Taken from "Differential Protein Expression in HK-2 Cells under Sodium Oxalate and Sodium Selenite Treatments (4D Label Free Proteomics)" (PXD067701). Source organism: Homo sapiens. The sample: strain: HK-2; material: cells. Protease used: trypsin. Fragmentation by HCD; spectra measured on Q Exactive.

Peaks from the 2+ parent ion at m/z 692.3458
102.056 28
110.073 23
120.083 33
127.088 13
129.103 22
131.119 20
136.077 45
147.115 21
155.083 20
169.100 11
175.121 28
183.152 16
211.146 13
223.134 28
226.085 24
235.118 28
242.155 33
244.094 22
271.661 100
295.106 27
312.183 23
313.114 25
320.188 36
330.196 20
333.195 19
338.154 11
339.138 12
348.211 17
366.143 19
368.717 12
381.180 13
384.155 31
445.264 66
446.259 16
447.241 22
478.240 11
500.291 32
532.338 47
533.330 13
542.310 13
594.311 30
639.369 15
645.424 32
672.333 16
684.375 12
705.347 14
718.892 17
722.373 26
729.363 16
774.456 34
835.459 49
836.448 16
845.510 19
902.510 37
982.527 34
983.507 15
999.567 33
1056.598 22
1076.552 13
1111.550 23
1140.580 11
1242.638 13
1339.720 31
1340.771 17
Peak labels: 147.12: y1 +K | 333.20: y2 +W | 447.24: y3 +N | 594.31: y4 +F | 722.37: y5 +Q | 835.46: y6 +L | 982.53: y7 +F | 244.09: b2 +EN | 129.10: y1-18 | 705.35: y5-17 | 226.09: b2-18 | 313.11: b3-18 | 384.16: b4-18 | 102.06: a1 | 120.08: immonium F
Possible peptides: {"ENSAFLQFNWK": 0.99}
Chemical formula: C65H90N16O18
Calculated mass: 1382.6619 Da
Precursor mass error: +10.9 ppm
Explained intensity: 26%
Backbone bonds with an ion: 8 of 10
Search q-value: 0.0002
Protein match: Spectrin alpha chain, non-erythrocytic 1 (SPTAN1, Q13813)
Protein's organism: Homo sapiens
Specificity: one end was not made by the enzyme
Order not shown by the fragments: E1-N2, S3-A4